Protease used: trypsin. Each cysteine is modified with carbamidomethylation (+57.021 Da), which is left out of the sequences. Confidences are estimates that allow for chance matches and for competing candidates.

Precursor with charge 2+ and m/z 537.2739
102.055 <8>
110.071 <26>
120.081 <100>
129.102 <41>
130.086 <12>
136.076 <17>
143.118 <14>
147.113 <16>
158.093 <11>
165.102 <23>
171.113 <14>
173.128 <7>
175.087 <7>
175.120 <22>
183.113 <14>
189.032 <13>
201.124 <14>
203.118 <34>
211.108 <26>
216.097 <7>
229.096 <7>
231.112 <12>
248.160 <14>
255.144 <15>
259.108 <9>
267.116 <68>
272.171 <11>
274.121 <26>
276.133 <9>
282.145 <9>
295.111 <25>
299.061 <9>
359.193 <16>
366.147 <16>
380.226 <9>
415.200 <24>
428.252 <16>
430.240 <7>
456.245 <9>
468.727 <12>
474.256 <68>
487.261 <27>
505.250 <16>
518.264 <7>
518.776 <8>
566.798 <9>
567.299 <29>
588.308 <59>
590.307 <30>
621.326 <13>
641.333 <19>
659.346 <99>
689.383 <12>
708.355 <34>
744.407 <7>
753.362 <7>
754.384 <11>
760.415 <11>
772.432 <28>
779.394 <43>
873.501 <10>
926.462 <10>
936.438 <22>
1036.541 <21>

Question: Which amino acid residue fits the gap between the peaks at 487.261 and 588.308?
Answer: The observed gap, 101.047, agrees with the residue mass of threonine (T), 101.048.

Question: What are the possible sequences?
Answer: (fo)-CLIATGGTPR
Chance of being right: 90%

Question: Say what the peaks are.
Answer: 158.09 [y1-NH3] | 175.12 [y1] | 189.03 [b1] | 216.10 [internal-TGG] | 255.14 [y2-NH3] | 272.17 [y2] | 274.12 [a2] | 415.20 [b3] | 430.24 [y4] | 487.26 [y5] | 588.31 [y6] | 641.33 [y7-H2O] | 659.35 [y7] | 772.43 [y8]

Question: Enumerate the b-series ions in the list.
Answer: b1 and b3.